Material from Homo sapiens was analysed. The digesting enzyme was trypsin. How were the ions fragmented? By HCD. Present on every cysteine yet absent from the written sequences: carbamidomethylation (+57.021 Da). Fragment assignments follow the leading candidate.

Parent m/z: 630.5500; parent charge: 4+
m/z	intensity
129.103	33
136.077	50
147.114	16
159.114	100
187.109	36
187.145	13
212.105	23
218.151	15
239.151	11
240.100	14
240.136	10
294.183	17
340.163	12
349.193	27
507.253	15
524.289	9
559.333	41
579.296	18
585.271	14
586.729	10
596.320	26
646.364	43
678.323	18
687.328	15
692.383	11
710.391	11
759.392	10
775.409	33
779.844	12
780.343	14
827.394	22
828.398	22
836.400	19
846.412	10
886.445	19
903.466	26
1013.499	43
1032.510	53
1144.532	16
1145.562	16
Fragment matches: 129.103 (y(1)-H2O) | 147.114 (y(1)) | 159.114 (a(2)) | 187.109 (b(2)) | 218.151 (y(2)) | 349.193 (y(3)) | 507.253 (b(10)^2) | 524.289 (b(5)) | 559.333 (y(5)) | 646.364 (y(6)) | 678.323 (b(13)-H2O^2) | 687.328 (b(13)^2) | 692.383 (b(7)-H2O) | 710.391 (b(7)) | 775.409 (y(7)) | 886.445 (y(8)-NH3) | 903.466 (y(8)) | 1013.499 (b(10)) | 1032.510 (y(9)) | 1144.532 (b(11))
Peptide candidates:
#1 SVISHSVTSDMQTIEQESPIMAK at M+1 (fairly confident, 85%)
Mods: none; Calculated monoisotopic mass: 2517.2091 Da; Explained intensity: 63%; Protein match: ADP-ribosylation factor GTPase-activating protein 3 (ARFGAP3, Q9NP61)